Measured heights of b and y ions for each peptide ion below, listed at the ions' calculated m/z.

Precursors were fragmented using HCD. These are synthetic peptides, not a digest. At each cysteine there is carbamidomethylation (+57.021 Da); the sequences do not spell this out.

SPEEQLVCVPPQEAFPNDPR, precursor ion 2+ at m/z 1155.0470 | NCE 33
[175.119,0.40] (y1),
[272.172,1.00] (y2),
[571.236,0.20] (b5),
[598.294,0.16] (y5),
[684.320,0.14] (b6),
[943.419,0.11] (b8),
[1042.487,0.09] (b9),
[1267.607,0.72] (y11),
[1526.706,0.19] (y13)

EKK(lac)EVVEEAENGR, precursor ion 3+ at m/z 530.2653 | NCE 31
[173.595,0.01] (y3^2),
[175.119,1.00] (y1),
[229.634,0.01] (b3^2),
[232.140,0.10] (y2),
[238.117,0.01] (y4^2),
[258.145,0.03] (b2),
[273.635,0.03] (y5^2),
[346.183,0.30] (y3),
[393.224,0.03] (b6^2),
[475.226,0.41] (y4),
[522.266,0.19] (b8^2),
[546.263,0.62] (y5),
[587.304,0.07] (b4),
[666.326,0.01] (y11^2),
[675.306,0.63] (y6),
[686.372,0.19] (b5),
[730.373,0.93] (y12^2),
[785.440,0.10] (b6),
[804.348,0.49] (y7),
[903.417,0.03] (y8),
[914.483,0.02] (b7),
[1002.485,0.01] (y9),
[1043.526,0.01] (b8),
[1114.563,0.01] (b9)

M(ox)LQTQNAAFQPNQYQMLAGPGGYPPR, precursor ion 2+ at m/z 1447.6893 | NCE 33
[175.119,0.28] (y1),
[369.224,0.74] (y3),
[389.185,0.28] (b3),
[743.383,0.15] (y7),
[800.405,0.74] (y8),
[871.442,0.46] (y9),
[984.526,0.32] (y10),
[1115.567,0.19] (y11),
[1243.625,0.16] (y12),
[1745.843,1.00] (y16),
[1873.901,0.15] (y17)

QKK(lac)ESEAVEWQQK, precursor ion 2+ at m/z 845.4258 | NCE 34
[147.113,0.48] (y1),
[257.161,0.74] (b2),
[275.171,0.66] (y2),
[403.230,0.25] (y3),
[457.277,0.47] (b3),
[551.275,0.17] (b9^2),
[586.320,0.11] (b4),
[589.309,0.95] (y4),
[718.352,1.00] (y5),
[781.396,0.21] (y12^2),
[817.420,0.39] (y6),
[873.431,0.07] (b7),
[888.457,0.42] (y7),
[972.500,0.06] (b8),
[1017.500,0.21] (y8),
[1101.542,0.15] (b9),
[1104.532,0.78] (y9),
[1233.575,0.70] (y10),
[1287.622,0.15] (b10),
[1415.680,0.20] (b11),
[1433.691,0.64] (y11),
[1561.786,0.08] (y12)

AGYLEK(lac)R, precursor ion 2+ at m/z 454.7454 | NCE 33
[129.066,0.13] (b2),
[175.119,0.90] (y1),
[292.129,0.16] (b3),
[309.184,0.05] (y4^2),
[375.235,0.42] (y2),
[390.716,0.02] (y5^2),
[405.213,0.12] (b4),
[504.278,0.80] (y3),
[617.362,1.00] (y4),
[780.425,0.26] (y5),
[837.446,0.36] (y6)

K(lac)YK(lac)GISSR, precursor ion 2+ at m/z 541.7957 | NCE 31
[175.119,0.29] (y1),
[260.148,0.04] (y5^2),
[262.151,0.02] (y2),
[311.166,0.02] (b4^2),
[349.183,0.19] (y3),
[364.187,0.12] (b2),
[441.738,0.09] (y7^2),
[462.267,0.09] (y4),
[519.289,0.65] (y5),
[564.303,0.18] (b3),
[621.324,0.02] (b4),
[719.405,1.00] (y6),
[882.468,0.30] (y7)

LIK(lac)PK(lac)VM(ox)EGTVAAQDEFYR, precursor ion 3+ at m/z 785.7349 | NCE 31
[175.119,0.54] (y1),
[227.175,0.22] (b2),
[243.129,0.99] (y3^2),
[338.182,0.19] (y2),
[362.734,0.03] (b5^2),
[412.268,0.04] (b6^2),
[427.292,0.53] (b3),
[464.712,0.04] (y7^2),
[485.251,0.28] (y3),
[485.786,0.09] (b7^2),
[550.307,0.11] (b8^2),
[578.818,0.13] (b9^2),
[614.293,0.41] (y4),
[628.799,0.01] (y11^2),
[693.320,0.03] (y12^2),
[724.460,0.16] (b5),
[729.320,0.61] (y5),
[749.913,0.01] (b13^2),
[816.372,0.01] (y14^2),
[823.529,0.21] (b6),
[857.379,0.48] (y6),
[916.430,0.02] (y15^2),
[928.416,0.76] (y7),
[935.977,0.01] (b16^2),
[964.957,0.08] (y16^2),
[970.564,0.11] (b7),
[999.453,1.00] (y8),
[1009.511,0.05] (b17^2),
[1091.043,0.01] (b18^2),
[1098.521,0.29] (y9),
[1099.607,0.01] (b8),
[1156.628,0.03] (b9),
[1199.569,0.06] (y10),
[1256.591,0.24] (y11),
[1257.676,0.05] (b10),
[1356.744,0.01] (b11),
[1385.633,0.04] (y12)

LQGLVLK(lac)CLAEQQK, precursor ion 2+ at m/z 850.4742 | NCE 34
[147.113,0.14] (y1),
[242.150,0.53] (b2),
[275.171,0.12] (y2),
[299.171,1.00] (b3),
[403.230,0.14] (y3),
[412.255,0.17] (b4),
[511.324,0.09] (b5),
[532.273,0.30] (y4),
[603.310,0.40] (y5),
[716.394,0.22] (y6),
[824.524,0.03] (b7),
[1458.798,0.06] (y12)

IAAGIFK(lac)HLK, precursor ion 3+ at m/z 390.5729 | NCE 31
[147.113,1.00] (y1),
[185.128,0.28] (b2),
[256.166,0.15] (b3),
[260.197,0.56] (y2),
[313.187,0.28] (b4),
[372.724,0.14] (y5^2),
[397.256,0.24] (y3),
[426.271,0.01] (b5),
[429.266,0.06] (y6^2),
[457.777,0.23] (y7^2),
[493.295,0.44] (y8^2),
[528.814,0.23] (y9^2),
[597.372,0.20] (y4),
[744.440,0.56] (y5),
[857.524,0.09] (y6),
[914.546,0.12] (y7)

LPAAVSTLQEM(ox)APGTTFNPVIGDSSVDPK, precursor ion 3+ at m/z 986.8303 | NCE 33
[147.113,0.10] (y1),
[211.144,0.07] (b2),
[244.166,1.00] (y2),
[282.181,0.04] (b3),
[353.218,0.12] (b4),
[359.193,0.11] (y3),
[452.287,0.22] (b5),
[557.293,0.08] (y11^2),
[632.325,0.15] (y6),
[640.366,0.15] (b7),
[747.352,0.06] (y7),
[753.451,0.10] (b8),
[804.373,0.51] (y8),
[865.933,0.19] (y17^2),
[881.509,0.13] (b9),
[917.457,0.38] (y9),
[1010.552,0.41] (b10),
[1016.526,0.09] (y10),
[1113.579,0.80] (y11),
[1227.622,0.26] (y12),
[1228.624,0.19] (b12),
[1374.673,0.12] (y27^2),
[1374.690,0.12] (y13),
[1730.859,0.12] (y17),
[1731.862,0.10] (b17)

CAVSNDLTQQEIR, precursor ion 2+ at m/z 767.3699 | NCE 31
[175.119,1.00] (y1),
[232.075,0.96] (b2),
[288.203,0.07] (y2),
[331.143,0.65] (b3),
[417.246,0.27] (y3),
[545.304,0.20] (y4),
[602.302,0.12] (y10^2),
[647.245,0.03] (b6),
[673.363,0.13] (y5),
[687.355,0.02] (y12^2),
[774.410,0.25] (y6),
[861.377,0.01] (b8),
[887.495,0.51] (y7),
[1002.521,0.24] (y8),
[1116.564,0.42] (y9),
[1117.494,0.01] (b10),
[1203.596,0.63] (y10),
[1246.537,0.09] (b11),
[1302.665,0.27] (y11),
[1359.621,0.02] (b12)

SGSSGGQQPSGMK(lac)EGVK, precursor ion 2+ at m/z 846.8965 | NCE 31
[145.061,0.03] (b2),
[147.113,0.15] (y1),
[232.093,0.06] (b3),
[246.181,0.04] (y2),
[303.203,0.12] (y3),
[319.125,0.01] (b4),
[376.146,0.01] (b5),
[432.245,0.19] (y4),
[433.168,0.06] (b6),
[454.231,0.01] (y8^2),
[502.758,0.04] (y9^2),
[561.226,0.11] (b7),
[630.816,0.01] (y11^2),
[632.361,0.09] (y5),
[659.327,0.02] (y12^2),
[689.285,0.10] (b8),
[724.310,0.01] (b15^2),
[731.354,0.01] (y14^2),
[763.402,0.01] (y6),
[820.423,0.11] (y7),
[873.370,0.01] (b10),
[907.455,0.08] (y8),
[930.391,0.02] (b11),
[1004.508,1.00] (y9),
[1061.432,0.01] (b12),
[1260.625,0.04] (y11),
[1317.647,0.03] (y12),
[1374.668,0.05] (y13),
[1390.590,0.02] (b14),
[1461.700,0.01] (y14),
[1546.680,0.01] (b16),
[1605.754,0.01] (y16)